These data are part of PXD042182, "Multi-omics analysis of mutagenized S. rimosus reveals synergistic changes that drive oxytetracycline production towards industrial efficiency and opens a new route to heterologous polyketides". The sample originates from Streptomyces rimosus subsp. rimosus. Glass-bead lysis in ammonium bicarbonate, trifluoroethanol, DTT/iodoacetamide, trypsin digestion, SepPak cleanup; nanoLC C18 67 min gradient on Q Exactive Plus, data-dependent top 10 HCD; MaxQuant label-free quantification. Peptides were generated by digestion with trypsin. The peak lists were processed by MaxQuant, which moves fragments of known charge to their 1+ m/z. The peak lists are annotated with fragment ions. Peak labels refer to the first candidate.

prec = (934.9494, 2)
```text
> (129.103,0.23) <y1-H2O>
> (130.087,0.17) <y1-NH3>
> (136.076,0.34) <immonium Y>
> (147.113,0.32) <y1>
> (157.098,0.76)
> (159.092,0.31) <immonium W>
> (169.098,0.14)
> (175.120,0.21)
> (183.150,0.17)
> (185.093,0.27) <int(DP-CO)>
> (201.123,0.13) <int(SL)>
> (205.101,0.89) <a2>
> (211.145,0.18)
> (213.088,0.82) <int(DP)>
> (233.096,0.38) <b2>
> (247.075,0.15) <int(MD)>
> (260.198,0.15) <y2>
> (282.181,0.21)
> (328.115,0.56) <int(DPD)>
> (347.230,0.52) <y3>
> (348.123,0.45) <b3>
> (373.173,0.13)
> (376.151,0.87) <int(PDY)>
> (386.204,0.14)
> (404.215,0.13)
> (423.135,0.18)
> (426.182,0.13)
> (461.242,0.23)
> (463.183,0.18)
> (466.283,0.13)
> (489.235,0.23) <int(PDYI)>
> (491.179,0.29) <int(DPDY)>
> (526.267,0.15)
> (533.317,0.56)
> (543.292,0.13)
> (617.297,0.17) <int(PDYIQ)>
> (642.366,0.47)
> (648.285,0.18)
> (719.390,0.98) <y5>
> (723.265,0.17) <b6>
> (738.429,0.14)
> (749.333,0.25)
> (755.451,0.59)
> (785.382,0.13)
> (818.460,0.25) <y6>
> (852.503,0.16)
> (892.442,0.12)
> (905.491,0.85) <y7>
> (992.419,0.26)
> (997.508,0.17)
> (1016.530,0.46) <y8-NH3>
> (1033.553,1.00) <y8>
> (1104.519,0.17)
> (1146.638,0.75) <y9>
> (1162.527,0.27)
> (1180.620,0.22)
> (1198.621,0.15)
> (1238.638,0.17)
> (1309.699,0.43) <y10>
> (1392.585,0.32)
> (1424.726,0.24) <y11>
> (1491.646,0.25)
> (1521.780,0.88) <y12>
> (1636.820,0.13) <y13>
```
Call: TMDPDYIQSVWWSLK - 99%
Molecular formula: C87H125N19O25S
Backbone bonds with an ion: 12 of 14
Protein match: Isoleucine--tRNA ligase (ileS, A0ABY3Z8U7)
Protein positions: 154-168
Organism: Streptomyces rimosus
Precursor neutral mass: 1867.884 Da